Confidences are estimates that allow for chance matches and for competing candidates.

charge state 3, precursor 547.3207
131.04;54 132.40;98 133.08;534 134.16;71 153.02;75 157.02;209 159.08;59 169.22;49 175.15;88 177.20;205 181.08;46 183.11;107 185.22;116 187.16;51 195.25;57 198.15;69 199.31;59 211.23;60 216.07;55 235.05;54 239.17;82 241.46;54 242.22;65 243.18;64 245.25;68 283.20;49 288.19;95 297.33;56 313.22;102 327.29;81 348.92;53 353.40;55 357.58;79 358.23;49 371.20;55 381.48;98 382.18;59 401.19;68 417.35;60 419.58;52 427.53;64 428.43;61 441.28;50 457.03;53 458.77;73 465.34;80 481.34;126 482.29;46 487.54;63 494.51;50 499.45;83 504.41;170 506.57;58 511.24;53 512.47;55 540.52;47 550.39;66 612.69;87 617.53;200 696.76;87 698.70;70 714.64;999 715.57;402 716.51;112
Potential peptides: {"ALQSVLQSVPLSELR": "99%"}
Modified residues: none
Chemical formula: C72H126N20O23
Monoisotopic mass: 1638.9305 Da
Error: +6.0 ppm
Explained intensity: 38%
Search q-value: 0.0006
Observed mass: 1638.940 Da
Fragment ions:
mz,ion
175.15,y1
185.22,b2
288.19,y2
313.22,b3
417.35,y3
481.34,b5-H2O
499.45,b5
504.41,y4
612.69,b12++ or b6
617.53,y5
714.64,y6
715.57,y6 isotope

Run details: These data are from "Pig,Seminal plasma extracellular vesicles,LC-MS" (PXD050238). The sample was sourced from Sus scrofa domesticus. The sample: strain: Yorkshire; material: seminal plasma extracellular vesicles; extract: ultracentrifugation-isolated vesicles, urea lysis, FASP trypsin digest. Digestion of the proteins employed trypsin. Mass spectrometer: Orbitrap Fusion. Fragmentation method: HCD. Expect fragment mass errors of up to 0.5 m/z.